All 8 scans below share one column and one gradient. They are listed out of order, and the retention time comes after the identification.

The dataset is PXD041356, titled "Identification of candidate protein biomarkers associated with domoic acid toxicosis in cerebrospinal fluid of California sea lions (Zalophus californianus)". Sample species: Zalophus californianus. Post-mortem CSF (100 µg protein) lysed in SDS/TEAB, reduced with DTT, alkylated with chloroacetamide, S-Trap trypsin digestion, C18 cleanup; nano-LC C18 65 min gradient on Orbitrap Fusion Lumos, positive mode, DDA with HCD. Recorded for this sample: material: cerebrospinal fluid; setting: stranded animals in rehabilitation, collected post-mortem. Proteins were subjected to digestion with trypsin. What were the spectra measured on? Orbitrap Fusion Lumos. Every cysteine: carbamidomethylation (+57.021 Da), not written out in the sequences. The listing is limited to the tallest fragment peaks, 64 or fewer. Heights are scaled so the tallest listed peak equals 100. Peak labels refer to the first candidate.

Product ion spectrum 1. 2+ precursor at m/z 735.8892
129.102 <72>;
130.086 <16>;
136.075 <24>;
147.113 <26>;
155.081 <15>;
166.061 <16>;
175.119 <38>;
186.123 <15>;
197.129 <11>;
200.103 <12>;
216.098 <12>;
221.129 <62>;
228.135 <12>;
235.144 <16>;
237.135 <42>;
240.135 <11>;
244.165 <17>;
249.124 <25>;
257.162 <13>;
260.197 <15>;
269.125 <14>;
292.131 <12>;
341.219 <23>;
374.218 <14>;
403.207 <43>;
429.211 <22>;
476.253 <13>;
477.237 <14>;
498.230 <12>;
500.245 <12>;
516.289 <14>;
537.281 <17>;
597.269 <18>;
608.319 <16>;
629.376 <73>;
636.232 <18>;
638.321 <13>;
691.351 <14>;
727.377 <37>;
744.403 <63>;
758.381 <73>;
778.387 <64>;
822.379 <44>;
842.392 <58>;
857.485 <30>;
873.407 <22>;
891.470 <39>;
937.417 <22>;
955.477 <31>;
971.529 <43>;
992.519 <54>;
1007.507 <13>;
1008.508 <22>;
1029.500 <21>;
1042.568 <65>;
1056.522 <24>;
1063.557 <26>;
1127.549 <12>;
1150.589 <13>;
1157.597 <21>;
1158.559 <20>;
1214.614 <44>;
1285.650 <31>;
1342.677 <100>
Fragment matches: 1342.677 [y14], 629.376 [y6], 1042.568 [y10], 744.403 [y7], 842.392 [b9], 1214.614 [y12], 403.207 [y4], 971.529 [y9], 175.119 [y1], 727.377 [b8], 1285.650 [y13], 955.477 [b10], 857.485 [y8], 341.219 [int(LIGG)], 429.211 [b5], 1157.597 [y11], 597.269 [b7-NH3], 186.123 [b2], 516.289 [y5], 257.162 [b3], 500.245 [b6], 228.135 [int(NI)], 240.135 [b3-NH3]
Rank 1: KGAGDANIDLIGGNR
Estimated probability: 99%
tR = 39.6 min

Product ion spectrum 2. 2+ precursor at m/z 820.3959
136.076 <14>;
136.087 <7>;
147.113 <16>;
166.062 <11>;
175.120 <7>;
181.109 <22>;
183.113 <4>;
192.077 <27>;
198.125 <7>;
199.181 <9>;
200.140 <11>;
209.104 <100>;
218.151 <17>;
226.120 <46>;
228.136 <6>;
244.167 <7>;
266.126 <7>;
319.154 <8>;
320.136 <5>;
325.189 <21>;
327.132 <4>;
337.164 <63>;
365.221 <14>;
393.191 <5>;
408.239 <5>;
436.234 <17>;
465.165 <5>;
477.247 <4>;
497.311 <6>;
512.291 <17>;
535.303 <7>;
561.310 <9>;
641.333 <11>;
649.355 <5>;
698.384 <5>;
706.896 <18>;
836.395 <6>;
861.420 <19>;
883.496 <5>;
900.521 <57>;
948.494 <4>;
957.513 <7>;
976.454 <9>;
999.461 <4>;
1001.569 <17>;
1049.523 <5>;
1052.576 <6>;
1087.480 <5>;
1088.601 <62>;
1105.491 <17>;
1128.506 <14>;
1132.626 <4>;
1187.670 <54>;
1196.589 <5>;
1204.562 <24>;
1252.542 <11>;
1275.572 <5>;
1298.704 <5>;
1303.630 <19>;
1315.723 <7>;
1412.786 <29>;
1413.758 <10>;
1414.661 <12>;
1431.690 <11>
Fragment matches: 209.104 [b2], 337.164 [b3], 1204.562 [y10], 181.109 [a2], 861.420 [y7], 1303.630 [y11], 436.234 [b4], 512.291 [y4], 1105.491 [y9], 218.151 [y2], 147.113 [y1], 1128.506 [b10], 365.221 [y3], 136.076 [Imm-Y], 1414.661 [y12-NH3], 1431.690 [y12], 200.140 [y2-H2O], 641.333 [y5], 976.454 [y8], 319.154 [b3-H2O], 535.303 [b5], 266.126 [int(HQ)], 836.395 [b8], 228.136 [int(QV)], 1275.572 [b11], 320.136 [b3-NH3], 1087.480 [y9-H2O], 465.165 [int(EDGY)], 408.239 [a4], 999.461 [b9]
Rank 1: AHQVVEDGYEFFAK
Estimated probability: 99%
Probably co-isolated: KVPQVSTPTLVEVSR, 2+, precursor 820.48. Ions: 175.120 [y1], 900.521 [y8], 1001.569 [y9], 1088.601 [y10], 1187.670 [y11], 1315.723 [y12], 1412.786 [y13]
tR = 52.1 min

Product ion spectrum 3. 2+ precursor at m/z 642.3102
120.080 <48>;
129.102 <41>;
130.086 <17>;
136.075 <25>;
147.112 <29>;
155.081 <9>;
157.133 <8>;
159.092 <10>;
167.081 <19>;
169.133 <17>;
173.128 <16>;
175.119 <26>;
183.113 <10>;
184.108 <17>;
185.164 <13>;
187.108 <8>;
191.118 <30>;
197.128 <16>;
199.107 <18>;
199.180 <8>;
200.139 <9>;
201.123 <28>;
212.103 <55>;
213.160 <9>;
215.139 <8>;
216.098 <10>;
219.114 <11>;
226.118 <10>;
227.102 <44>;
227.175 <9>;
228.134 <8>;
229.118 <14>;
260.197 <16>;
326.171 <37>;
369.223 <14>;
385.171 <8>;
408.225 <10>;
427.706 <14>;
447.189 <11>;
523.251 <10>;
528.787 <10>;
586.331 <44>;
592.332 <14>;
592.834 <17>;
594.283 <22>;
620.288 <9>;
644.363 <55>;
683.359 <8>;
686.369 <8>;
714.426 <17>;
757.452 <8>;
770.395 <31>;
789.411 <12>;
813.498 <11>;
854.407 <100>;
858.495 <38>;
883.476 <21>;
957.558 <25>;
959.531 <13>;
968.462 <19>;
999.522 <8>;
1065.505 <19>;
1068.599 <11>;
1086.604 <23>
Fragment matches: 854.407 [y7], 120.080 [Imm-F], 129.102 [y1-H2O], 191.118 [a2], 147.112 [y1], 136.075 [Imm-Y], 594.283 [y5], 1065.505 [y9], 968.462 [y8], 130.086 [y1-NH3], 427.706 [y7^2], 219.114 [b2], 447.189 [int(PYAD)], 408.225 [y3], 523.251 [y4]
Rank 1: AFPNPYADFNK
Estimated probability: 99%
Probably co-isolated: VPEVTLPSEALK, 2+, precursor 641.87. Ions: 197.128 [b2], 260.197 [y2], 326.171 [b3], 644.363 [y6], 858.495 [y8], 957.558 [y9], 1086.604 [y10]
tR = 55.6 min

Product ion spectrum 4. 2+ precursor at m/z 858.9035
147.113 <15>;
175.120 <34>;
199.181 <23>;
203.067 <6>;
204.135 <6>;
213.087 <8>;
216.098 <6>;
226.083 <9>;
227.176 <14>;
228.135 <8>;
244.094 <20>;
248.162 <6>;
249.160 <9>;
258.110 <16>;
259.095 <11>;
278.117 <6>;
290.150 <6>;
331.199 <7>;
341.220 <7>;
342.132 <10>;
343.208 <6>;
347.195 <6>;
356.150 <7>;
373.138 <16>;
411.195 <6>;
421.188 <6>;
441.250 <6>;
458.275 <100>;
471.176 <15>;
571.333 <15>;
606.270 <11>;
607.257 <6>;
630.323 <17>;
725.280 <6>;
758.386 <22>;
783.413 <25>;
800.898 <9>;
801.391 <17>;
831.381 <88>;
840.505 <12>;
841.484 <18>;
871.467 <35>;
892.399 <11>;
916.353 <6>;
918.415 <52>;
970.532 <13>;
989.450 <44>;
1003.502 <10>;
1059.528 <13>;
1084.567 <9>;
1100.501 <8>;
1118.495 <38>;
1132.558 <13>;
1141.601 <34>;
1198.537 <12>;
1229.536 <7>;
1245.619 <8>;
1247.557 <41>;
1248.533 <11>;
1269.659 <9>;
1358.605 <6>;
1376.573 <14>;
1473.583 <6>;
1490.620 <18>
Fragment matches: 831.381 [y7], 918.415 [y8], 989.450 [y9], 1118.495 [y10], 175.120 [y1], 199.181 [a2], 1490.620 [y13], 373.138 [int(NEE)], 1376.573 [y12], 227.176 [b2], 606.270 [y5], 341.220 [b3], 1229.536 [y11-H2O], 421.188 [y3], 290.150 [y2]
Rank 1: ILNEEEASPQGQMDR
Estimated probability: 99%
Probably co-isolated: SDSGTQGNVLQGDPSVR, 2+, precursor 858.91. Ions: 203.067 [b2], 458.275 [y4], 630.323 [y6], 758.386 [y7], 871.467 [y8], 970.532 [y9], 1141.601 [y11], 1269.659 [y12]
tR = 38.7 min

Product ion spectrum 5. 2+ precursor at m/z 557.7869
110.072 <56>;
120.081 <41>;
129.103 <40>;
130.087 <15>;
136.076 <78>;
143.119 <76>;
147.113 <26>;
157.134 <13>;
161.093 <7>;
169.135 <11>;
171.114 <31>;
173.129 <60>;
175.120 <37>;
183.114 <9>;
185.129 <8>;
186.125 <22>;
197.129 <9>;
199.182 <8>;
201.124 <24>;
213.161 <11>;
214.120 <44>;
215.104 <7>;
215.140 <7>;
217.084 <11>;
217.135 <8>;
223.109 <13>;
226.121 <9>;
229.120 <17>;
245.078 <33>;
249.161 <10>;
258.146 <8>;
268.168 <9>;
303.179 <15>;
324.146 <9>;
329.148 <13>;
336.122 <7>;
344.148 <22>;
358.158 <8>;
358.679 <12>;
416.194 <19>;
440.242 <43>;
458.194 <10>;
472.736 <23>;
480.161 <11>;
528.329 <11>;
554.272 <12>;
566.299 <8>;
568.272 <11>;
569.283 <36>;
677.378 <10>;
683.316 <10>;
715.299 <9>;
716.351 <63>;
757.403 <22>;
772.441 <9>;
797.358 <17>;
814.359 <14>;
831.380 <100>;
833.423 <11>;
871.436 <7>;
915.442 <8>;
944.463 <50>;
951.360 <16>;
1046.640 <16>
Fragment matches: 831.380 [y6], 143.119 [a2], 716.351 [y5], 110.072 [Imm-H], 944.463 [y7], 440.242 [y3], 120.081 [Imm-F], 175.120 [y1], 569.283 [y4], 171.114 [b2], 201.124 [int(LD-CO)], 472.736 [y7^2], 416.194 [y6^2], 229.120 [int(LD)], 303.179 [y2], 814.359 [y6-NH3], 358.679 [y5^2]
Rank 1: GLLDFEHQR
Estimated probability: 99%
tR = 46.7 min

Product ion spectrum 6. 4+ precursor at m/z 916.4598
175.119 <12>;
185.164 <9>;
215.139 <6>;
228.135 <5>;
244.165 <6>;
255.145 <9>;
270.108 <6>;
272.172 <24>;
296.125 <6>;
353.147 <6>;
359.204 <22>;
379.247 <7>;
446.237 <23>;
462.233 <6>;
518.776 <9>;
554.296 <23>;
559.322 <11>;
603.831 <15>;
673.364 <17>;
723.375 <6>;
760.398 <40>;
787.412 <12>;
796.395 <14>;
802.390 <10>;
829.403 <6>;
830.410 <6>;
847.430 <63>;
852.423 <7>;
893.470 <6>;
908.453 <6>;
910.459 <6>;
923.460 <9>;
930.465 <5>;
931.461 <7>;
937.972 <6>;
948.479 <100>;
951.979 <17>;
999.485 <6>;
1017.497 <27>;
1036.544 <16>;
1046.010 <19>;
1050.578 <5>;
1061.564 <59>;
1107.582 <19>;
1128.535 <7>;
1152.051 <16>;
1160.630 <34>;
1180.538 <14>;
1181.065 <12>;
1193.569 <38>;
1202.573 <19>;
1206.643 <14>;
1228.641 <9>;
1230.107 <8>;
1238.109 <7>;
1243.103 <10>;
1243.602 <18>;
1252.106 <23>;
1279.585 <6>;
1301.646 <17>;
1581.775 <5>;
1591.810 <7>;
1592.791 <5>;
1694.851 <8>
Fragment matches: 948.479 [y9], 847.430 [y8], 1061.564 [y10], 760.398 [y7], 1193.569 [b22-H2O^2], 1160.630 [y11], 1017.497 [b18^2], 272.172 [y2], 554.296 [b10^2], 1252.106 [b23^2], 446.237 [y4], 359.204 [y3], 1107.582 [b10], 1202.573 [b22^2], 1046.010 [b19^2], 1243.602 [b23-NH3^2], 1301.646 [b24^2], 951.979 [b17^2], 673.364 [y6], 1036.544 [b9], 1152.051 [b21^2], 603.831 [b11^2], 1206.643 [b11], 175.119 [y1], 559.322 [y5], 1243.103 [b23-H2O^2], 255.145 [y2-NH3], 518.776 [b9^2], 923.460 [b8], 1694.851 [b15], 931.461 [y9-NH3], 379.247 [b3], 852.423 [b7], 215.139 [int(IT)], 830.410 [y8-NH3], 462.233 [b8^2], 270.108 [int(GPD)], 723.375 [b6], 930.465 [y9-H2O], 228.135 [int(NL)], 1581.775 [b14]
Rank 1: KIHSQEEALAVMDELHAMGPDTVVITSSNLSSPR
Estimated probability: 99%
tR = 68.6 min

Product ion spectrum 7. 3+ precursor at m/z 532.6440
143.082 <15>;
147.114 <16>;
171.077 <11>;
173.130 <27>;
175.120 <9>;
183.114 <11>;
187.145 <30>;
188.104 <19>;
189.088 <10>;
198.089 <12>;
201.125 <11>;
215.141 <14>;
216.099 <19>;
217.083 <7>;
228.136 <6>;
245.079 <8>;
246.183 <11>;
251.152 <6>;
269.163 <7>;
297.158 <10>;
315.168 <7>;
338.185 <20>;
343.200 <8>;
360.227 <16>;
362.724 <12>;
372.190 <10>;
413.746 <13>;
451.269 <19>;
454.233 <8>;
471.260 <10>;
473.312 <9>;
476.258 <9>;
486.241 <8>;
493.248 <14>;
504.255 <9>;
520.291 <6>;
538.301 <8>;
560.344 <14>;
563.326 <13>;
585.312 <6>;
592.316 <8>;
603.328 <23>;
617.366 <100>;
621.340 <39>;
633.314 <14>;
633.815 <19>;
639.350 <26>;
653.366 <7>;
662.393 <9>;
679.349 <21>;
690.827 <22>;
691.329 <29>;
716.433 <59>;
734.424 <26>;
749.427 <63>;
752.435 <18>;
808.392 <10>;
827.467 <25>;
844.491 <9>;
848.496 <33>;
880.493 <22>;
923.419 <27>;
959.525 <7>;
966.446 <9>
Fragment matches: 617.366 [y6], 716.433 [y7], 621.340 [b6-H2O], 187.145 [int(TL-CO)], 173.130 [a2], 734.424 [b7-H2O], 639.350 [b6], 827.467 [y8-NH3], 880.493 [b8], 338.185 [b3], 451.269 [b4], 752.435 [b7], 360.227 [y3], 147.114 [y1], 560.344 [y5], 215.141 [int(TL)], 413.746 [y8-H2O^2], 246.183 [y2], 171.077 [int(ST-H2O)], 201.125 [b2], 183.114 [b2-H2O], 297.158 [int(SLN-H2O)], 372.190 [int(QVGS)], 189.088 [int(ST)], 844.491 [y8], 473.312 [y4], 538.301 [b5], 343.200 [y3-NH3], 315.168 [int(SLN)], 228.136 [int(QV)], 251.152 [int(HL)], 520.291 [b5-H2O]
Rank 1: VTHLSTLQVGSLNVK
Estimated probability: 99%
tR = 48.6 min

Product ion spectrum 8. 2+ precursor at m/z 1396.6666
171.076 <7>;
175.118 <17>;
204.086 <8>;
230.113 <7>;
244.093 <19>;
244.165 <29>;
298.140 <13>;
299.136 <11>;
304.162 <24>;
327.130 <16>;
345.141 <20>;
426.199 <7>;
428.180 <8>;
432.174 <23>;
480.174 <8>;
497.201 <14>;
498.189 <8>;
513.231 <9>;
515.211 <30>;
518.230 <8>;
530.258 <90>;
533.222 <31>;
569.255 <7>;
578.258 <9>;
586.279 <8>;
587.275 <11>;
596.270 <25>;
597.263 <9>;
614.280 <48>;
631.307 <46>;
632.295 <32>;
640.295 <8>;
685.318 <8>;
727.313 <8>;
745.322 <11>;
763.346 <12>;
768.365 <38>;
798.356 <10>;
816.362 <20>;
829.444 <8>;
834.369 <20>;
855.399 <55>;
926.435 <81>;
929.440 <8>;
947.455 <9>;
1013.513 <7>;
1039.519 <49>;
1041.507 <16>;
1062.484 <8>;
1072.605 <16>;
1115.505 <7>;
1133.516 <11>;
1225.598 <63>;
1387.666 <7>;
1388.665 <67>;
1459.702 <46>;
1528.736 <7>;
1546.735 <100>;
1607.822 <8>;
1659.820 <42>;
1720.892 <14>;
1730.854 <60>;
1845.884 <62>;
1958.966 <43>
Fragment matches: 1546.735 [y13], 530.258 [y4], 926.435 [y8], 1388.665 [y11], 1225.598 [y10], 1845.884 [y16], 1730.854 [y15], 855.399 [y7], 1039.519 [y9], 614.280 [b6-H2O], 631.307 [y5], 1459.702 [y12], 1958.966 [y17], 1659.820 [y14], 768.365 [y6], 632.295 [b6], 533.222 [b5], 515.211 [b5-H2O], 304.162 [y2], 432.174 [b4], 834.369 [b8], 345.141 [int(TQD)], 816.362 [b8-H2O], 244.093 [int(QD)], 175.118 [y1], 327.130 [int(TQD-H2O)], 299.136 [b3-H2O], 745.322 [b7-H2O], 1133.516 [b11], 513.231 [y4-NH3], 947.455 [b9], 1062.484 [b10], 929.440 [b9-H2O], 1528.736 [y13-H2O], 171.076 [b2-H2O], 1387.666 [precursor-H2O^2], 230.113 [int(TQ)], 1115.505 [b11-H2O]
Rank 1: STQDTVMALDALSAYWIASHTPEER
Estimated probability: 99%
tR = 75.0 min